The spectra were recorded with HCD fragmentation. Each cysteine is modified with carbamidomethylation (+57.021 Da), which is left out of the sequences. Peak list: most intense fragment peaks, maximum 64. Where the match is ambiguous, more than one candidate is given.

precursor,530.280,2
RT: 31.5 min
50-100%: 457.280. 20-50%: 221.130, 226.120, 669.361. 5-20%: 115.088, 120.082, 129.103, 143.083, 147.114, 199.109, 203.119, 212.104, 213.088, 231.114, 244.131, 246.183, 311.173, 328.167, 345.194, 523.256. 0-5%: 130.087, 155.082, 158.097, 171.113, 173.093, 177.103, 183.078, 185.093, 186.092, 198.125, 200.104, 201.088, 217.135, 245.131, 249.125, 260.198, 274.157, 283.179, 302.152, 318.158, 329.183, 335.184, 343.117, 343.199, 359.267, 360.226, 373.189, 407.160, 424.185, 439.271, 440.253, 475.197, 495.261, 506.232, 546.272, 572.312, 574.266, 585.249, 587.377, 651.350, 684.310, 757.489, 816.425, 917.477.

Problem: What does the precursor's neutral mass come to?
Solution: 1058.545 Da, calculated as (m/z − 1.00728) × 2.

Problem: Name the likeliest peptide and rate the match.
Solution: AATFPDPNVK
Match probability: 99%
Close rivals: none in contention

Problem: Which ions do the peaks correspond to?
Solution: 115.088 a2+; 120.082 Imm-F; 129.103 y1-H2O+; 130.087 y1-NH3+; 143.083 b2+; 147.114 y1+; 155.082 internal AT-H2O; 173.093 internal AT; 185.093 internal PD-CO; 212.104 internal PN; 213.088 internal PD; 217.135 internal FP-CO; 221.130 internal TF-CO; 226.120 b3-H2O+; 231.114 internal TF-H2O; 244.131 b3+; 245.131 internal FP; 246.183 y2+; 249.125 internal TF; 311.173 internal PNV; 335.184 y6++; 343.199 y3-NH3+; 360.226 y3+; 373.189 b4-H2O+; 424.185 internal PDPN; 439.271 y4-H2O+; 440.253 y4-NH3+; 457.280 y4+; 523.256 internal PDPNV; 572.312 y5+; 651.350 y6-H2O+; 669.361 y6+; 816.425 y7+; 917.477 y8+

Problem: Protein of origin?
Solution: Upstream stimulatory factor 1 (USF1, P22415), residues 39 to 48.

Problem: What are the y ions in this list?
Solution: y1, y2, y3, y4, y5, y6, y7 and y8.